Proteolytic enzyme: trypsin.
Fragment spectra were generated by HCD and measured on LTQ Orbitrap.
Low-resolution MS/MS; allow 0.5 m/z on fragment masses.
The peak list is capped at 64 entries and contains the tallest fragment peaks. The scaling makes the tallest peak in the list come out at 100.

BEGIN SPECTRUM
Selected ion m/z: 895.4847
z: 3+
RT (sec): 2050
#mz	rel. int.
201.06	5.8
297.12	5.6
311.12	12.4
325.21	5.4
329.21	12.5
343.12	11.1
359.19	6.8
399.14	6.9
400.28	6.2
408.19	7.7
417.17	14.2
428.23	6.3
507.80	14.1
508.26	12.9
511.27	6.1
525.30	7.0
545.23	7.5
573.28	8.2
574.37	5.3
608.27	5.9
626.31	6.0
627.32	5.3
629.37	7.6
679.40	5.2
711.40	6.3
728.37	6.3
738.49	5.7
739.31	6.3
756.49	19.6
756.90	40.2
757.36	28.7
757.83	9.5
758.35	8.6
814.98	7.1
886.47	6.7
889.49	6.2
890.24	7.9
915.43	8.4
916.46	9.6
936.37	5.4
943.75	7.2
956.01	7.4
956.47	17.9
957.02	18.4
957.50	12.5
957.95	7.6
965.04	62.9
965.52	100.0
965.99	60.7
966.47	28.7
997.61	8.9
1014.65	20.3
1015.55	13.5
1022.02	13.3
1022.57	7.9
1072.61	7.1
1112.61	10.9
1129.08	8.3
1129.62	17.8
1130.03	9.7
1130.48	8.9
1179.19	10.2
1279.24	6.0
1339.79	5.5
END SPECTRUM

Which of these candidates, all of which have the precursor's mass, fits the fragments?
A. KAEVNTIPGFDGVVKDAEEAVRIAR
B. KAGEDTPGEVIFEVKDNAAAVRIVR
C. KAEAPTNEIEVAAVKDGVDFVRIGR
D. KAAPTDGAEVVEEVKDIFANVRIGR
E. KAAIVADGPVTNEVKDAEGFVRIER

KAEVNTIPGFDGVVKDAEEAVRIAR, listed as A. Ion matches (b and y): 19 for A, 5 for B, 4 for C, 1 for D and 2 for E.

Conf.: 0.99
Interpreted peaks:
- 965.04: y18++
- 756.90: y14++
- 1014.65: y9
- 756.49: b7
- 1129.62: y10
- 507.80: y9++
- 1015.55: y9 isotope
- 1022.02: y19++
- 329.21: b3
- 1112.61: y10-NH3
- 916.46: y17++
- 997.61: y9-NH3
- 1129.08: y21++
- 629.37: y11++
- 525.30: b5-NH3
- 359.19: y3
- 428.23: b4
- 626.31: b6-NH3
- 738.49: b7-H2O
- 1339.79: y12-NH3